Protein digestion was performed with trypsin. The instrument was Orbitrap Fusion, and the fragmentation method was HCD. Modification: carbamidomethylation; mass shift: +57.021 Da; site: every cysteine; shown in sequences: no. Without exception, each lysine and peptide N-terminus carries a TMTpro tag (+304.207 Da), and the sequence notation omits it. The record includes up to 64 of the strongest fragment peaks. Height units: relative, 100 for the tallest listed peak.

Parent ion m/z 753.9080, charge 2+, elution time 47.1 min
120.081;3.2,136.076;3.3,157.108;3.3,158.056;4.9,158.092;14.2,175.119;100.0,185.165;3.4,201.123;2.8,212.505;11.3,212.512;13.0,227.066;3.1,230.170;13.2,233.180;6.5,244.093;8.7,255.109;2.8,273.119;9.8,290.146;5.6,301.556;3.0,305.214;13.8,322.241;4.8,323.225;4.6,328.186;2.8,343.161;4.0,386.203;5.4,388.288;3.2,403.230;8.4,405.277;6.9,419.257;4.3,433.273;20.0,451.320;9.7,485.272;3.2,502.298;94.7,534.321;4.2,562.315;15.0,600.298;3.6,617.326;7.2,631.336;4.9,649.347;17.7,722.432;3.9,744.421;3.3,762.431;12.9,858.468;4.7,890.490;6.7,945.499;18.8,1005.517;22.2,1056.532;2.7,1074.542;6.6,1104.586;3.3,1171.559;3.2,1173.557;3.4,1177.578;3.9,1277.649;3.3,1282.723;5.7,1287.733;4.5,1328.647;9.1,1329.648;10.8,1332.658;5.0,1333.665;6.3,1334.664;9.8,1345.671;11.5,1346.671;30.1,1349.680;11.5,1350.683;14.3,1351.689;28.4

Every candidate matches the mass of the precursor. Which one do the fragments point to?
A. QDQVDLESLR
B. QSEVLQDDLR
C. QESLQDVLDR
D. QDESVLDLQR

Answer: C
Matched b and y ions per candidate: 3 for A, 7 for B, 15 for C and 3 for D.

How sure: firm, 99%
Peak annotations: y1-H2O at 157.108, y1-NH3 at 158.092, y1 at 175.119, int(SL) at 201.123, int(QD) at 244.093, y2-NH3 at 273.119, y2 at 290.146, tag ion at 305.214, int(DVL) at 328.186, int(QDV) at 343.161, y3-NH3 at 386.203, y3 at 403.230, a1 at 405.277, b1 at 433.273, y4-NH3 at 485.272, y4 at 502.298, a2 at 534.321, b2 at 562.315, y5-NH3 at 600.298, y5 at 617.326, b3-H2O at 631.336, b3 at 649.347, b4-H2O at 744.421, b4 at 762.431, y7 at 858.468, b5 at 890.490, y8 at 945.499, b6 at 1005.517, y9-H2O at 1056.532, y9 at 1074.542, b7 at 1104.586